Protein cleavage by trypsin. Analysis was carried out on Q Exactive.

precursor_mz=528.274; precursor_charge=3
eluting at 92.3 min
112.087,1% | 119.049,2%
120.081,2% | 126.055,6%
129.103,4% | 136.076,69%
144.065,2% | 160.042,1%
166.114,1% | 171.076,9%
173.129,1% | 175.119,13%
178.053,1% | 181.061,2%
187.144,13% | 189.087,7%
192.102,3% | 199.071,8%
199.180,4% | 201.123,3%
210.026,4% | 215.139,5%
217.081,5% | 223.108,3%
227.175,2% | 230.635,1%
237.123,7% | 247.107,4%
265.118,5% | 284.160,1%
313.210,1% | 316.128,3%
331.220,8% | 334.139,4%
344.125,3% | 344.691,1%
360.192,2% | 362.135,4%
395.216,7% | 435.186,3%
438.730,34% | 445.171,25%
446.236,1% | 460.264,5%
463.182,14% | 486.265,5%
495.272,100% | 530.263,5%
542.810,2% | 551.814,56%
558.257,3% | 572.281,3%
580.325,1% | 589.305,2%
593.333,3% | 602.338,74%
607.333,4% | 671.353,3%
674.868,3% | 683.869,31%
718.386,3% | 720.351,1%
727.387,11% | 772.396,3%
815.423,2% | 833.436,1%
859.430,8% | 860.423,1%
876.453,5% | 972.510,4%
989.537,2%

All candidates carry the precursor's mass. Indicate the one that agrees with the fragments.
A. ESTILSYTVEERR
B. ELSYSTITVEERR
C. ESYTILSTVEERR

The answer is C.

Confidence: very high
What each peak is: immonium R-NH3 = 112.09, immonium Y = 136.08, y2^2 = 166.11, LS-CO internal = 173.13, y1 = 175.12, TI-CO internal = 187.14, a2 = 189.09, b2-H2O = 199.07, IL-CO internal = 199.18, LS internal = 201.12, TI internal = 215.14, b2 = 217.08, IL internal = 227.18, y3^2 = 230.64, YT-CO internal = 237.12, YT-H2O internal = 247.11, YT internal = 265.12, y2-H2O = 313.21, y2 = 331.22, y5^2 = 344.69, b3-H2O = 362.14, y6^2 = 395.22, y7^2 = 438.73, y3 = 460.26, b4-H2O = 463.18, y8-H2O^2 = 486.27, y8^2 = 495.27, y9-H2O^2 = 542.81, y9^2 = 551.81, y4-NH3 = 572.28, y4 = 589.31, y10-H2O^2 = 593.33, y10^2 = 602.34, y5-NH3 = 671.35, y11-H2O^2 = 674.87, y11^2 = 683.87, y12-H2O^2 = 718.39, y12^2 = 727.39, y6-NH3 = 772.40, y7-NH3 = 859.43, y7 = 876.45, y8-NH3 = 972.51, y8 = 989.54